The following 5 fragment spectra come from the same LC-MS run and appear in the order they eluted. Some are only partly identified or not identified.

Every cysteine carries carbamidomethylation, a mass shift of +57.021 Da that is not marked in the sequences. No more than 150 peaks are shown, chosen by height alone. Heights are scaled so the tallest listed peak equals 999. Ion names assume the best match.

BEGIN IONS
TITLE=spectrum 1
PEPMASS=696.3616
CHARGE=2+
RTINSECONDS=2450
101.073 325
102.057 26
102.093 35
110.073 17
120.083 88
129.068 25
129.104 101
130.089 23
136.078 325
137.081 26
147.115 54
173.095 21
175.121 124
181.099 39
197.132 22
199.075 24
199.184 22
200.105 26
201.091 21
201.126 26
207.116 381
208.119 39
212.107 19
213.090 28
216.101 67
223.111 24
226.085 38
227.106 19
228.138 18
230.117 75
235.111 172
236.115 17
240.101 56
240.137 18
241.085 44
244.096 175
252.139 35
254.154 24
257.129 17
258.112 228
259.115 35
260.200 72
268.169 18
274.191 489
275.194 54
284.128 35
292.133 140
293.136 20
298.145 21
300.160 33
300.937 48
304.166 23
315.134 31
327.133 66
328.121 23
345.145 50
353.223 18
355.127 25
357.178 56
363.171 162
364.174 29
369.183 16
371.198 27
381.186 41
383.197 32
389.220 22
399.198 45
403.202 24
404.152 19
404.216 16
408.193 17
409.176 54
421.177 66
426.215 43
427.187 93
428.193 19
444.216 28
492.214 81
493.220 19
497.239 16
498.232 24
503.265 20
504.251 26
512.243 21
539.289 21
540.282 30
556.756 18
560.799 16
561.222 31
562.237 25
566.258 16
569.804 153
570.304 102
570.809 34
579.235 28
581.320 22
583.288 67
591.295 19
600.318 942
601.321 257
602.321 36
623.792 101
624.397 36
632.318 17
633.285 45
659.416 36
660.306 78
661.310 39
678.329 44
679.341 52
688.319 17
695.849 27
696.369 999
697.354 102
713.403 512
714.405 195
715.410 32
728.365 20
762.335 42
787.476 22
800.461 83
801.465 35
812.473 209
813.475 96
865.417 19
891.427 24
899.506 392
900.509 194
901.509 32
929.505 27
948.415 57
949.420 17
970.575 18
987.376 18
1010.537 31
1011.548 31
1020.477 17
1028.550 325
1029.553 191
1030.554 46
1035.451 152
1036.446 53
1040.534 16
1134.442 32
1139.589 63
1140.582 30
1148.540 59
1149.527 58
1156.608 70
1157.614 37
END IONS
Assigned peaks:
mz,ion
101.073,imm(Q)
102.057,imm(E)
136.078,imm(Y)
137.081,imm(Y) isotope
175.121,y1+
207.116,a2+
208.119,a2+ isotope
212.107,int. PN
230.117,int. QE-CO
235.111,b2+
236.115,b2+ isotope
240.101,int. QE-H2O
258.112,int. QE
259.115,int. QE isotope
274.191,y2+
275.194,y2+ isotope
292.133,int. YQ
293.136,int. YQ isotope
327.133,int. PND
345.145,int. QES
363.171,b3+
364.174,b3+ isotope
389.220,y3+
421.177,int. YQE
444.216,int. QESV
492.214,b4+
493.220,b4+ isotope
503.265,y4+
569.804,y10-H2O++
570.304,y10-H2O++ isotope
570.809,y10-H2O++ 2nd isotope
583.288,y5-NH3+
600.318,y5+
601.321,y5+ isotope
602.321,y5+ 2nd isotope
660.306,b6-H2O+
661.310,b6-H2O+ isotope
713.403,y6+
714.405,y6+ isotope
715.410,y6+ 2nd isotope
812.473,y7+
813.475,y7+ isotope
899.506,y8+
900.509,y8+ isotope
901.509,y8+ 2nd isotope
1010.537,y9-H2O+
1011.548,y9-H2O+ isotope
1028.550,y9+
1029.553,y9+ isotope
1030.554,y9+ 2nd isotope
1139.589,y10-NH3+
1156.608,y10+
1157.614,y10+ isotope
Sequence: AYQESVLPNDVR isolated at M+1 (99%)
Molecular formula: C60H95N17O21
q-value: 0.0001

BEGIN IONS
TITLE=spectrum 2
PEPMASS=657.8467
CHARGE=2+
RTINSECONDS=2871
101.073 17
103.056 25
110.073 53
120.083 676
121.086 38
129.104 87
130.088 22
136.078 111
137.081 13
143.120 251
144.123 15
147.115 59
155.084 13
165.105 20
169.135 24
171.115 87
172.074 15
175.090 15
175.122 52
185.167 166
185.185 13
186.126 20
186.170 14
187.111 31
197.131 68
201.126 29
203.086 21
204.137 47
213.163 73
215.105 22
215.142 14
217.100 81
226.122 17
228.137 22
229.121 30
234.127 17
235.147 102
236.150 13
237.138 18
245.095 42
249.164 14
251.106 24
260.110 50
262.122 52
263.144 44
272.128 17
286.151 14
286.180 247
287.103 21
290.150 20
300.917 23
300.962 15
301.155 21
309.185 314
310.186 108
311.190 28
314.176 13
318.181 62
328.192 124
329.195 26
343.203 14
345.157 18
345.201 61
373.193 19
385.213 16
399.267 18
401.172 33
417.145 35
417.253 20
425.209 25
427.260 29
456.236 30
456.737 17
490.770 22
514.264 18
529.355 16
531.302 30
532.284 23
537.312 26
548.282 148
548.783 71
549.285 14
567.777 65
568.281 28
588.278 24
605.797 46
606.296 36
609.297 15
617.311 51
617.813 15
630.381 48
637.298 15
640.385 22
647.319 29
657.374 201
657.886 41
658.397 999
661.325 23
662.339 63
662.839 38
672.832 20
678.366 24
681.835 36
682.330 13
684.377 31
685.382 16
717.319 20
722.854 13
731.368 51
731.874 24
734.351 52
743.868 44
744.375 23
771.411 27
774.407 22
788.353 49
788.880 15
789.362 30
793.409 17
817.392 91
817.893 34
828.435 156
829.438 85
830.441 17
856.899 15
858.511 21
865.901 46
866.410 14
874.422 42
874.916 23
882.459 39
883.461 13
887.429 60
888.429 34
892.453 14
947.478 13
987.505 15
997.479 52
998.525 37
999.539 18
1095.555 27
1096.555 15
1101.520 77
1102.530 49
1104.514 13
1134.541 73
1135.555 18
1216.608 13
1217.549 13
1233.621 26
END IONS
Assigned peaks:
mz,ion
129.104,y1-H2O+
130.088,y1-NH3+
136.078,imm(Y)
137.081,imm(Y) isotope
147.115,y1+
185.167,a2+
186.170,a2+ isotope
213.163,b2+
328.192,b3+
329.195,b3+ isotope
399.267,a4+
425.209,y3+
427.260,b4+
588.278,y4+
717.319,y5+
788.353,y6+
789.362,y6+ isotope
887.429,y7+
888.429,y7+ isotope
1101.520,y9+
1102.530,y9+ isotope
Sequence: VLDVVAEYDYK isolated at M+1 (90%)
Molecular formula: C61H92N12O20
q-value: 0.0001

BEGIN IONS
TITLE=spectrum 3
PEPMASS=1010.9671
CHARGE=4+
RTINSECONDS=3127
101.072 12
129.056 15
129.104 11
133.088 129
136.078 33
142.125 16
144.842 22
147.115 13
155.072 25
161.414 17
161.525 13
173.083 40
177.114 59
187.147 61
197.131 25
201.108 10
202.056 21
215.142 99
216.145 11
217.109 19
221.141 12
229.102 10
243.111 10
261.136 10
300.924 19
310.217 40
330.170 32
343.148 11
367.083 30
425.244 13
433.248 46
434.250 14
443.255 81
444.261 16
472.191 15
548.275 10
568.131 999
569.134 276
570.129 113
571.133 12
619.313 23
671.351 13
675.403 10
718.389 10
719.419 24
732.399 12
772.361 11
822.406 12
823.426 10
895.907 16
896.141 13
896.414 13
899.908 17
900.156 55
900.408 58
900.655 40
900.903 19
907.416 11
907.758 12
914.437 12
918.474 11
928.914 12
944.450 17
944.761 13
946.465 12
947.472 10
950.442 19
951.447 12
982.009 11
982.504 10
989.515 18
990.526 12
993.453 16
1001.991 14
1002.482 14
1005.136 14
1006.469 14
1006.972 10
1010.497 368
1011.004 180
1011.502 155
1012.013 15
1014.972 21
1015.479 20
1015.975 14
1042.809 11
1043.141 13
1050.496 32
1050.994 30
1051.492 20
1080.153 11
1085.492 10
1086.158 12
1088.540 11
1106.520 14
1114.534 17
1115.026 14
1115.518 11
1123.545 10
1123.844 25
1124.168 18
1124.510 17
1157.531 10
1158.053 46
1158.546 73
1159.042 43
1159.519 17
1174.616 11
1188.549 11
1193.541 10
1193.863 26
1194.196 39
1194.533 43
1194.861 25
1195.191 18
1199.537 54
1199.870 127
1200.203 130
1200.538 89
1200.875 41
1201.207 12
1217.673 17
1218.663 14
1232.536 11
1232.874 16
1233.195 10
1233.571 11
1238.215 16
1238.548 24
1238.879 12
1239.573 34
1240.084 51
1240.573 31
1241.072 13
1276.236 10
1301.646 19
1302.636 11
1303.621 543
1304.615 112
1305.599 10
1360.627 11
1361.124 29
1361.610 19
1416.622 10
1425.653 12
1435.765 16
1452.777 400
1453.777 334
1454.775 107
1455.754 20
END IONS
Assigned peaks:
mz,ion
101.072,imm(Q)
129.104,y1-H2O+
136.078,imm(Y)
147.115,y1+
187.147,a2+
197.131,b2-H2O+
215.142,b2+
216.145,b2+ isotope
310.217,b3-H2O+
425.244,b4-H2O+
433.248,y4+
434.250,y4+ isotope
443.255,b4+
444.261,b4+ isotope
548.275,y5+
619.313,y6+
671.351,b6+
732.399,y7+
772.361,y20+++
907.416,y23+++
907.758,y23+++ isotope
914.437,b8+
918.474,y8+
928.914,y31++++
950.442,y16++
989.515,y9+
990.526,y9+ isotope
1006.469,y17-NH3++
1006.972,y17-NH3++ isotope
1014.972,y17++
1015.479,y17++ isotope
1015.975,y17++ 2nd isotope
1050.496,y18++
1050.994,y18++ isotope
1051.492,y18++ 2nd isotope
1114.534,y19++
1115.026,y19++ isotope
1123.844,y28+++
1158.053,y20++
1158.546,y20++ isotope
1159.042,y20++ 2nd isotope
1238.215,y31+++
1238.548,y31+++ isotope
1238.879,y31+++ 2nd isotope
1239.573,y21++
1240.084,y21++ isotope
1303.621,y22++
1360.627,y23++
1361.124,y23++ isotope
1416.622,b12-H2O+
Sequence: LTLDPMNEN[+0.9840]YQNQYSQAEQEMNRHDAWIADTNAK isolated at M+1 (30%); alternatively LTLDPMNENYQNQYSQAEQEMNRHDAWIADTNAK isolated at M+2 (25%); alternatively LTLDPMNENYQN[+0.9840]QYSQAEQEMNRHDAWIADTNAK isolated at M+1 (20%); alternatively LTLDPMNENYQ[+0.9840]NQYSQAEQEMNRHDAWIADTNAK isolated at M+1 (5%)
A deamidated peptide is hard to tell from a heavier isotope of the unmodified one.

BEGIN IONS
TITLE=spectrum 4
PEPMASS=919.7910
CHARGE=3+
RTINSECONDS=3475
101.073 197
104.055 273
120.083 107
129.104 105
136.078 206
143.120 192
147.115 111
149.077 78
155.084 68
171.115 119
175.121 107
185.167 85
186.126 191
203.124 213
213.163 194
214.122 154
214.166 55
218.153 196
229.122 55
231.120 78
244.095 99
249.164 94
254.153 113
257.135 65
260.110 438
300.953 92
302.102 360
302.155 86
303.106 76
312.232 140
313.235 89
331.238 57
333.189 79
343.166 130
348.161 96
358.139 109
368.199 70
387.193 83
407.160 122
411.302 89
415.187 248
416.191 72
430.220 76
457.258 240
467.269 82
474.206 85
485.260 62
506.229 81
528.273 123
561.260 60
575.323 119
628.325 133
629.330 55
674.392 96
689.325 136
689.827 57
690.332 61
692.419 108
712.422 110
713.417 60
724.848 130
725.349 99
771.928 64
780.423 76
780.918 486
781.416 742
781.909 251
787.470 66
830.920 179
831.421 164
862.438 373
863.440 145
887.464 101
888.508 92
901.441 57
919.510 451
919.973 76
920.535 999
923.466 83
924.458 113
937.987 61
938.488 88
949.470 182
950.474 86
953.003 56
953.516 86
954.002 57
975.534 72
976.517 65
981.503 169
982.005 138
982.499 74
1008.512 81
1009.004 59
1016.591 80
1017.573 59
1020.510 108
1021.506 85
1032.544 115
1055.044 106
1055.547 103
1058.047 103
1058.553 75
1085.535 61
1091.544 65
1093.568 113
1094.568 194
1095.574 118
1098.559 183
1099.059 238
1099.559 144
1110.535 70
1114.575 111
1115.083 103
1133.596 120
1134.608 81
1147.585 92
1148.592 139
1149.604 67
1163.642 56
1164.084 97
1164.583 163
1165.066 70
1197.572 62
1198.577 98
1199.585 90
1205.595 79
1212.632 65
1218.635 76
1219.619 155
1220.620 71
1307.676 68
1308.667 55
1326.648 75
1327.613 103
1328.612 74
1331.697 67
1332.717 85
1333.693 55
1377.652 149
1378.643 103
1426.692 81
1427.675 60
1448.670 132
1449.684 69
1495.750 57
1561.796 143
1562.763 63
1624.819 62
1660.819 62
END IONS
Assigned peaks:
mz,ion
101.073,imm(Q)
104.055,imm(M)
120.083,imm(F)
143.120,a2+
171.115,b2+
175.121,y1+
244.095,int. AGD
302.155,b3+
358.139,int. AGDN
430.220,b4+
457.258,y4+
561.260,b5+
628.325,y6+
629.330,y6+ isotope
689.325,y14++
689.827,y14++ isotope
690.332,y14++ 2nd isotope
724.848,y15++
725.349,y15++ isotope
830.920,y17++
831.421,y17++ isotope
862.438,y8+
863.440,y8+ isotope
887.464,y18++
937.987,y19++
938.488,y19++ isotope
949.470,y9+
950.474,y9+ isotope
981.503,y20++
982.005,y20++ isotope
982.499,y20++ 2nd isotope
1020.510,y10+
1021.506,y10+ isotope
1055.044,y21++
1055.547,y21++ isotope
1091.544,y11+
1098.559,y22++
1099.059,y22++ isotope
1099.559,y22++ 2nd isotope
1164.084,y23++
1164.583,y23++ isotope
1205.595,y12+
1377.652,y14+
1448.670,y15+
1449.684,y15+ isotope
1660.819,y17+
Sequence: GIMQMSFSTIVLAGDNAASPHGNPGQR isolated at M+1 (99%)
Molecular formula: C116H186N36O38S2
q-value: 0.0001

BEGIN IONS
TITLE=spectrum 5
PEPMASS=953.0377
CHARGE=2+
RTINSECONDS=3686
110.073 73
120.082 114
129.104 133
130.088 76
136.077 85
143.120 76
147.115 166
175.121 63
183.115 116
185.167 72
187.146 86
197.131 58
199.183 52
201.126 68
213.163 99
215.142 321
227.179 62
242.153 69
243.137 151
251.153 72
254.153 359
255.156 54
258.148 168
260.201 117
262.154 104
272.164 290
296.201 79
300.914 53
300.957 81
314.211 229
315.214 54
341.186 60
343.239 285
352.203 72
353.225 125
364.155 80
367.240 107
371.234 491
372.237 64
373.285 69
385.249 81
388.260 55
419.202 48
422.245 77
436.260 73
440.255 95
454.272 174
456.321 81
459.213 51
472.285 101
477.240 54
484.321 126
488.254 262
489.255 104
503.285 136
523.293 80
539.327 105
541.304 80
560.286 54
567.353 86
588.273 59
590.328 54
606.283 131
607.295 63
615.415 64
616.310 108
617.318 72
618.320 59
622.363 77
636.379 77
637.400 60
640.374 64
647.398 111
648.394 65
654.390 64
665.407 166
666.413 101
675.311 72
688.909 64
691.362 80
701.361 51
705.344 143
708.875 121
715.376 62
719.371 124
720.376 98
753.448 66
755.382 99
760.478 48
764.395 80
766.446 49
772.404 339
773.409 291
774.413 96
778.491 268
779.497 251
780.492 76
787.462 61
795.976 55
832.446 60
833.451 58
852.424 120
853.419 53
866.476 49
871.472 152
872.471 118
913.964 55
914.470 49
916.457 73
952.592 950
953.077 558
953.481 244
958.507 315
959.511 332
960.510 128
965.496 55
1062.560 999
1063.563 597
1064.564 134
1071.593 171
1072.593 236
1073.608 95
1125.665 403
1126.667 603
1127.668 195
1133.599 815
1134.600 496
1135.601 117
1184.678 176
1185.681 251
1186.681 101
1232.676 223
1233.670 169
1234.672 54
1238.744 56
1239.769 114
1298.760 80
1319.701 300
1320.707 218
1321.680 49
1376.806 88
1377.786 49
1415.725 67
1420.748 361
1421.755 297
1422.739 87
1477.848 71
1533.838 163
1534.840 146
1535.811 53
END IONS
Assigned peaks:
mz,ion
120.082,imm(F)
175.121,y1+
215.142,a2+
243.137,b2+
262.154,y2+
459.213,b4+
488.254,y4+
489.255,y4+ isotope
588.273,b5-H2O+
606.283,b5+
616.310,y5+
617.318,y5+ isotope
618.320,y5+ 2nd isotope
640.374,y12-H2O++
701.361,b6-H2O+
715.376,y6+
719.371,b6+
720.376,b6+ isotope
755.382,y7-NH3+
772.404,y7+
773.409,y7+ isotope
774.413,y7+ 2nd isotope
871.472,y8+
872.471,y8+ isotope
958.507,y9+
959.511,y9+ isotope
960.510,y9+ 2nd isotope
1071.593,y10+
1072.593,y10+ isotope
1184.678,y11+
1185.681,y11+ isotope
1186.681,y11+ 2nd isotope
Sequence: IETDFILLSVGVQPESR isolated at M+2 (90%)
Molecular formula: C85H139N21O28
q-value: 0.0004

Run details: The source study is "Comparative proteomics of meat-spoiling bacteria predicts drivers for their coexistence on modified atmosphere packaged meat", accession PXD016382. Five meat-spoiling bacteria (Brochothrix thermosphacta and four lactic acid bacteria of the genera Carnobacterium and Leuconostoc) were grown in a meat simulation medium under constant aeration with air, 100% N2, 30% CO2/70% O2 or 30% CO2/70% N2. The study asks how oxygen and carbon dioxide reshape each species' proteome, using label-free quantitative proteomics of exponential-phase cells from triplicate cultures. Conditions of this sample: material: bacterial cells; medium: meat simulation medium; time: exponential growth phase. Digest: trypsin. Acquisition details: instrument Q Exactive HF-X, fragmentation HCD.